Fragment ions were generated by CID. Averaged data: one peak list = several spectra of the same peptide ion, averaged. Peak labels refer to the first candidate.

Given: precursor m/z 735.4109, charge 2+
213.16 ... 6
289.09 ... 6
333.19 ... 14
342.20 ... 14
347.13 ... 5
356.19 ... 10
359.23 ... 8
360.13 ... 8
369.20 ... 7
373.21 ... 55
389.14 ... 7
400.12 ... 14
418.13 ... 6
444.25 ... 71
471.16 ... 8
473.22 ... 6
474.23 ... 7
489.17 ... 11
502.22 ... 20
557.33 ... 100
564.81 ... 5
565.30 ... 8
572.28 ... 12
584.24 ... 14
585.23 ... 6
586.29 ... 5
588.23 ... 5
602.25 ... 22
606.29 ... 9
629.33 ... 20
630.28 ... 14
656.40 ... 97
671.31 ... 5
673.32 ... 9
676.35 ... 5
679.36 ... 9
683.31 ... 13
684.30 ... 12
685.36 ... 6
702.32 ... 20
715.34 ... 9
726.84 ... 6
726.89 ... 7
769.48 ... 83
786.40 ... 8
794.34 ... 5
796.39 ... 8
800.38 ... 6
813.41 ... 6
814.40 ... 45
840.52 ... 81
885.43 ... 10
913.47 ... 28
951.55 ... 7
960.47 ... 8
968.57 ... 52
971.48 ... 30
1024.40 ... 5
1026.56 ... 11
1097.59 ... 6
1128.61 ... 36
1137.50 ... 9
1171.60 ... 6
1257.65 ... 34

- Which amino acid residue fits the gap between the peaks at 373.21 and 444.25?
  Observed difference: 71.04. Matching residue: alanine (A). Residue mass: 71.04.

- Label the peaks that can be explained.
  557.33: y5
656.40: y6
769.48: y7
840.52: y8
444.25: y4
373.21: y3
968.57: y9
814.40: b7
1128.61: y10
1257.65: y11
913.47: b8
629.33: y11 2+
502.22: b4
342.20: b3
400.12: int. EC[Carbamidomethyl]Q-H2O
630.28: b5
683.31: b6-H2O
684.30: b6-H2O isotope
489.17: int. EC[Carbamidomethyl]QA
1026.56: b9
356.19: y3-NH3
360.13: int. C[Carbamidomethyl]QA
796.39: b7-H2O
786.40: a7
474.23: a4
389.14: int. VEC[Carbamidomethyl]
951.55: y9-NH3
726.89: parent-NH3 2+
473.22: int. C[Carbamidomethyl]QAL
418.13: int. EC[Carbamidomethyl]Q
213.16: b2
289.09: int. C[Carbamidomethyl]Q
1097.59: b10
564.81: y10 2+

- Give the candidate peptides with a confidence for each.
  LVEC[Carbamidomethyl]QALVLAPTR 0.99

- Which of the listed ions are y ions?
  y3, y4, y5, y6, y7, y8, y9, y10 and y11.

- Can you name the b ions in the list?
  b2, b3, b4, b5, b7, b8, b9 and b10.

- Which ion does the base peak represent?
  The peak at m/z 557.33 comes from y5, that is, the last 5 residues (LAPTR), charge 1+.